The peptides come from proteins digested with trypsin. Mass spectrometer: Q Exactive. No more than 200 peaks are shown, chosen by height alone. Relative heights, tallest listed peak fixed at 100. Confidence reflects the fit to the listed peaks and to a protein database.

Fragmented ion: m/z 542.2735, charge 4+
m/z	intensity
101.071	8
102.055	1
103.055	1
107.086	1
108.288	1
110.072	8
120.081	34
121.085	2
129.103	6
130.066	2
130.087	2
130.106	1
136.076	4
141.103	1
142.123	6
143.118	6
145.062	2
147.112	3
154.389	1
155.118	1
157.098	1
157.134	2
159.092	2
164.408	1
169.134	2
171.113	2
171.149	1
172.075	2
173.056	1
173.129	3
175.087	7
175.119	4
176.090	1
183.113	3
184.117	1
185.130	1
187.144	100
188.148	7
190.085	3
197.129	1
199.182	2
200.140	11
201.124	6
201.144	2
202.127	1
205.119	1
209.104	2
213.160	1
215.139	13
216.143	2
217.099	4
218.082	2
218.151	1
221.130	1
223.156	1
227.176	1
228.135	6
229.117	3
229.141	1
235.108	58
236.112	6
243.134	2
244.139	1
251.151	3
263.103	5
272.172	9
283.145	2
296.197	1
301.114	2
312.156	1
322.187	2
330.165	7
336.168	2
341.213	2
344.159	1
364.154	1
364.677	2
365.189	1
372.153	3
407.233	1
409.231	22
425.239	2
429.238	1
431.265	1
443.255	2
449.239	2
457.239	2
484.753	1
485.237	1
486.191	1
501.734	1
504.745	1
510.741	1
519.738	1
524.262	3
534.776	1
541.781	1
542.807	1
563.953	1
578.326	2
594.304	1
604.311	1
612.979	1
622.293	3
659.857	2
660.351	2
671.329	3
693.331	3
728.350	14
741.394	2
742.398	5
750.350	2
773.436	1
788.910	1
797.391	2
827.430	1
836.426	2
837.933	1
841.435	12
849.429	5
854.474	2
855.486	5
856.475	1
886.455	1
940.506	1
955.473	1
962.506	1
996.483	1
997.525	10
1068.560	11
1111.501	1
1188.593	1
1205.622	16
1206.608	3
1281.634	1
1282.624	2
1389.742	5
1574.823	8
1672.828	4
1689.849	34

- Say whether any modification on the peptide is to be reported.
  Yes. Modification list: deamidation on N5.

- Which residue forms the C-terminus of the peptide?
  R, that is, arginine.

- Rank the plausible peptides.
  TIDFN[Deamidated]GQALHAGVLGFDHPR
P(correct): 95%

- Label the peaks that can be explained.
  101.071 Imm-Q; 110.072 Imm-H; 120.081 Imm-F; 121.085 Imm-F M+1; 129.103 internal GV-28; 130.106 internal GV-28 M+1; 143.118 internal LG-28; 145.062 internal N[Deamidated]G-28; 157.098 internal GV; 157.134 internal AL-28; 171.113 internal LG; 173.056 internal N[Deamidated]G; 175.119 y1; 185.130 internal AL; 187.144 a2; 188.148 a2 M+1; 197.129 b2-18; 201.124 internal ID-28; 202.127 internal ID-28 M+1; 205.119 y3(2+); 209.104 internal HA; 213.160 internal VL; 215.139 b2; 216.143 b2 M+1; 223.156 internal LH-28; 228.135 internal AGV; 229.117 internal ID; 235.108 internal DF-28; 236.112 internal DF-28 M+1; 251.151 internal LH; 263.103 internal DF; 272.172 y2; 301.114 internal N[Deamidated]GQ; 312.156 b3-18; 322.187 internal ALH; 330.165 b3; 336.168 y5(2+); 364.677 y6(2+); 372.153 internal N[Deamidated]GQA; 409.231 y3; 524.262 y4; 563.953 y16(3+); 594.304 y11-18(2+); 612.979 y17(3+); 659.857 y12(2+); 671.329 y5; 728.350 y6; 836.426 y16-18(2+); 841.435 y7; 940.506 y8; 996.483 b19(2+); 997.525 y9; 1068.560 y10; 1188.593 y11-17; 1205.622 y11; 1389.742 y13; 1574.823 y15; 1672.828 y16-17; 1689.849 y16

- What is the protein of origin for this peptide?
  Uncharacterized RNA pseudouridine synthase YlyB (ylyB, Q45480), residues 258 to 277.

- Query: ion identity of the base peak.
  m/z 187.144 represents a2, namely the first 2 residues (TI), charge 1+, minus CO.

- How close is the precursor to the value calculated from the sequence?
  The expected m/z is 542.2736, making the error -0.2 ppm.